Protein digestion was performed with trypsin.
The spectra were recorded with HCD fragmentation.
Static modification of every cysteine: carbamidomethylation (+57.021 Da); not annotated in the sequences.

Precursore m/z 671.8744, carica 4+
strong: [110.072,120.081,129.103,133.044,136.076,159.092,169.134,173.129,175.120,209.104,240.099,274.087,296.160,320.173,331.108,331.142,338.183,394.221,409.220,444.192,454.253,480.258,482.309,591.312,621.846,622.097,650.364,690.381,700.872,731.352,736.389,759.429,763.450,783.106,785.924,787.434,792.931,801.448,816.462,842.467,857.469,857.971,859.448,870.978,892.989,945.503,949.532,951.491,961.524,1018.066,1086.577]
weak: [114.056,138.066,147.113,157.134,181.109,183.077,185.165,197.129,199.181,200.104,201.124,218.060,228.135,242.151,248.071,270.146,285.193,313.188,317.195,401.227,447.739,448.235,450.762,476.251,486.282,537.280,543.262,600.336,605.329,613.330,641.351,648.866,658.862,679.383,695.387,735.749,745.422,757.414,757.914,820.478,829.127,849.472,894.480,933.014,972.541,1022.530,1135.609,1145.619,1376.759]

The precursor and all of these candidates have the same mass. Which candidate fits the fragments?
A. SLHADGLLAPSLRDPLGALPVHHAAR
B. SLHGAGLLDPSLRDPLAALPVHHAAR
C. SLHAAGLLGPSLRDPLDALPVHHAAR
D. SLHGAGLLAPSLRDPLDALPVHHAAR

(C)
A count of matched b and y ions gives 18 for A, 17 for B, 30 for C and 21 for D.

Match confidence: 99%
Fragment matches:
Imm-H: 110.07
internal-PV-28: 169.13
a2: 173.13
y1: 175.12
internal-HA-28: 181.11
internal-PV: 197.13
internal-AAG: 200.10
b2: 201.12
internal-HA: 209.10
internal-AGL: 242.15
y5^2: 296.16
internal-AAGL: 313.19
y3: 317.20
b3-18: 320.17
b3: 338.18
y7^2: 394.22
b4: 409.22
y8^2: 450.76
y4: 454.25
b5: 480.26
y9^2: 486.28
b6: 537.28
y5: 591.31
y11^2: 600.34
y24^4: 621.85
y24^4 isotope: 622.10
y18^3: 641.35
y12^2: 648.87
b7: 650.36
y6: 690.38
y21^3: 735.75
y22^3: 759.43
b8: 763.45
y23^3: 783.11
y7: 787.43
b17^2: 857.47
b17^2 isotope: 857.97
b18^2: 892.99
y17^2: 933.01
b19^2: 949.53
y18^2: 961.52
y19^2: 1018.07
y10: 1086.58